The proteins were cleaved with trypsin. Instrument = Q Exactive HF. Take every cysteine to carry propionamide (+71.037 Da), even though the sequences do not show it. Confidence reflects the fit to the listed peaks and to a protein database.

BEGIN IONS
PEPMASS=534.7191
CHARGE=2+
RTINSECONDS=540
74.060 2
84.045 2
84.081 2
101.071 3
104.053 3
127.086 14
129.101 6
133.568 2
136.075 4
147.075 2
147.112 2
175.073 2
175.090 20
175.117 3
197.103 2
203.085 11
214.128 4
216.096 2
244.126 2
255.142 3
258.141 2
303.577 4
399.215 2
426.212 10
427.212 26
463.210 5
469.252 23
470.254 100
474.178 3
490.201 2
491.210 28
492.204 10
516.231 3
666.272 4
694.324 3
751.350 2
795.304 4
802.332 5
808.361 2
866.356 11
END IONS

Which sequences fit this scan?
AMAEEM[Oxidation]NEK
Match probability: 0.99

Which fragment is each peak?
y1 at 147.112, y5 at 666.272, y6 at 795.304, y7 at 866.356, b2 at 203.085, y1-H2O at 129.101, y2-H2O at 258.141, y8-H2O^2 at 490.201, a2 at 175.090, Imm-E-H2O at 84.045, Imm-K-NH3 at 84.081, Imm-M at 104.053

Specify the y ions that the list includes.
y1, y5, y6 and y7.

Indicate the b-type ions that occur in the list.
b2.